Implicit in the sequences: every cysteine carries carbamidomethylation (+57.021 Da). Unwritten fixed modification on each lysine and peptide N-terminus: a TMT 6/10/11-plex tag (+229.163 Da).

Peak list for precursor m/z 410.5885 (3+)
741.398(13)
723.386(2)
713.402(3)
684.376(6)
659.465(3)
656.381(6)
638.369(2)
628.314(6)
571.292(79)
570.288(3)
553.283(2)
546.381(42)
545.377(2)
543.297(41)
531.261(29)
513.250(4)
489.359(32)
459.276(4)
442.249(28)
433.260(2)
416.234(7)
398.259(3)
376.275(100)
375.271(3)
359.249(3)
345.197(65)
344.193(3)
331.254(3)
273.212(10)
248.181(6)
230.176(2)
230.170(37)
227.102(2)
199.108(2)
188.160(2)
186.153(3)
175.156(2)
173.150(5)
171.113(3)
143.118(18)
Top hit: DPELGLK
Confidence in the match: firm, 99%
Intensity explained: 83%
Cleavages seen: 6 of 6
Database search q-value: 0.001
Protein: Elongation factor Tu, mitochondrial (TUFM, P49411)
Location: 231-237
Species: Homo sapiens
Precursor neutral mass: 1228.744 Da
Marked peaks:
143.12 → int. LG-CO
171.11 → int. LG
199.11 → int. PE-CO
227.10 → int. PE
230.17 → intact tag
345.20 → b1
359.25 → y1-NH3
376.28 → y1
442.25 → b2
489.36 → y2
543.30 → a3
546.38 → y3
553.28 → b3-H2O
571.29 → b3
656.38 → a4
659.47 → y4
684.38 → b4
713.40 → a5
723.39 → b5-H2O
741.40 → b5

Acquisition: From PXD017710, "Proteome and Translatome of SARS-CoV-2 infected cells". The sample was sourced from Homo sapiens. Experimental condition: run type: fraction series; material: cells; fraction: 3. Cleavage enzyme: trypsin. Acquisition details: instrument Q Exactive HF, fragmentation HCD.